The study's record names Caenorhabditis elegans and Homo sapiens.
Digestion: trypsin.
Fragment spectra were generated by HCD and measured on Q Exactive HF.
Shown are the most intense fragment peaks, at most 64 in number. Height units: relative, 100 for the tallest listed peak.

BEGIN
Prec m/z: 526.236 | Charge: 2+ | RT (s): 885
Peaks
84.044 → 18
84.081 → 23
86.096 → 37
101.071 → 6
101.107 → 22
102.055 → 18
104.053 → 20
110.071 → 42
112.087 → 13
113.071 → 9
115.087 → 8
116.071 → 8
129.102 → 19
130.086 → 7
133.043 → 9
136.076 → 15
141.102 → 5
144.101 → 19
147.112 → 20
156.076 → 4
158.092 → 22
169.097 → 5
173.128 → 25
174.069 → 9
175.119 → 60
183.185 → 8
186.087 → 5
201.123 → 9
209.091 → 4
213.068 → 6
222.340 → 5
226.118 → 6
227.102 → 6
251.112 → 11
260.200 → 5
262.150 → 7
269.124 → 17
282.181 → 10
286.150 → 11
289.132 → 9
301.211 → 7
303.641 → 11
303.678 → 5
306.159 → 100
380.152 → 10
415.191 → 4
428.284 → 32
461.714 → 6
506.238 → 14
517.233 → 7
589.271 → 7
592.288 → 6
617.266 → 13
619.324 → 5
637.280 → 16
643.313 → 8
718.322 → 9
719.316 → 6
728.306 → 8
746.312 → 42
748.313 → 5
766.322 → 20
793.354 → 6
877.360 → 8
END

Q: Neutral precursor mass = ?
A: In daltons, 1050.457, from (m/z − 1.00728) × 2.

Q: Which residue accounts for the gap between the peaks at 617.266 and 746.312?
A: A gap of 129.046 fits glutamate (E), residue mass 129.043.

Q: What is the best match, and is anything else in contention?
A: EREMAEMR
Estimated probability: 0.99

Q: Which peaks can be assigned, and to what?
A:
- 175.119: y1
- 306.159: y2
- 506.238: y4
- 637.280: y5
- 766.322: y6
- 461.714: y7^2
- 286.150: b2
- 415.191: b3
- 617.266: b5
- 746.312: b6
- 877.360: b7
- 158.092: y1-17
- 289.132: y2-17
- 748.313: y6-18
- 269.124: b2-17
- 728.306: b6-18
- 102.055: a1
- 718.322: a6
- 517.233: parent-18^2
- 84.044: E-18 immonium
- 104.053: M immonium
- 112.087: R-17 immonium

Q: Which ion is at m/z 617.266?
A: You are looking at b5 at m/z 617.266, which corresponds to the first 5 residues (EREMA), charge 1+.